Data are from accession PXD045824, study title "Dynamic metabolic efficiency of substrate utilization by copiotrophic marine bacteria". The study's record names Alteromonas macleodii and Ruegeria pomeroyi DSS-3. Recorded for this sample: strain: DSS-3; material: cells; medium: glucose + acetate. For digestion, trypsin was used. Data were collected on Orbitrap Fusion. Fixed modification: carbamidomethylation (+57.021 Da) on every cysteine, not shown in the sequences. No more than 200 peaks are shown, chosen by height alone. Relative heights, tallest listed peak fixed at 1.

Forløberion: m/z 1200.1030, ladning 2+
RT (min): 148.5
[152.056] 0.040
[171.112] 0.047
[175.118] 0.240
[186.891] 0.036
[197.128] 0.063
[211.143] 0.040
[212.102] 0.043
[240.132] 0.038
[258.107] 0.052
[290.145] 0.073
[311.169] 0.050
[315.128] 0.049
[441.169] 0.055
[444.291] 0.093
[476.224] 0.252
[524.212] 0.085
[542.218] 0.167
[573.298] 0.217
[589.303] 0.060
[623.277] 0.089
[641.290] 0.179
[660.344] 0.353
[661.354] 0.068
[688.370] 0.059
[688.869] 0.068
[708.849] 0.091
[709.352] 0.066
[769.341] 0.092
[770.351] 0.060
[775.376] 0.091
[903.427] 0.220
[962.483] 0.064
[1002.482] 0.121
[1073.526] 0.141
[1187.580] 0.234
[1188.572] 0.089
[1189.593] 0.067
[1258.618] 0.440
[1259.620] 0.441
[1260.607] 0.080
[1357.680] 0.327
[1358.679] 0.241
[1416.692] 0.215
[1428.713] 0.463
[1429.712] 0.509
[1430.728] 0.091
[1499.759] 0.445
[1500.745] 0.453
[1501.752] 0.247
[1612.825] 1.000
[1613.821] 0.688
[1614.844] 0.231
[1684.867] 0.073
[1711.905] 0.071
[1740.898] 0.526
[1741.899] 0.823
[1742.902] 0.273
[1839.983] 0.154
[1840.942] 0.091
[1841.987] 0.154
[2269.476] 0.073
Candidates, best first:
* GSGEAGTVGALAAVANAVQDAIWDR - 99%
PTMs: none; Molecular formula: C102H163N31O36; Theoretical neutral mass: 2398.1877 Da; Explained intensity: 74%; Bonds covered: 17 of 24; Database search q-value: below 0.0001; Protein match: Xanthine dehydrogenase family protein, large subunit (SPO3019, Q5LP33); Measured neutral mass: 2398.191 Da; Residues the ladder does not order: G1-T7, G9-A10
Assigned peaks: int(AV) = 171.112; y1 = 175.118; int(GEA) = 258.107; y2 = 290.145; int(QDA) = 315.128; b6-H2O = 441.169; y3 = 476.224; b7-H2O = 542.218; y4 = 589.303; b8-H2O = 641.290; y5 = 660.344; b10-H2O = 769.341; b10-H2O isotope = 770.351; y6 = 775.376; y7 = 903.427; y19-NH3++ = 962.483; y8 = 1002.482; y9 = 1073.526; y10 = 1187.580; y11 = 1258.618; y11 isotope = 1259.620; y12 = 1357.680; y12 isotope = 1358.679; y13 = 1428.713; y13 isotope = 1429.712; y14 = 1499.759; y15 = 1612.825; y15 isotope = 1613.821; y17 = 1740.898; y17 isotope = 1741.899; y17 2nd isotope = 1742.902; y18 = 1839.983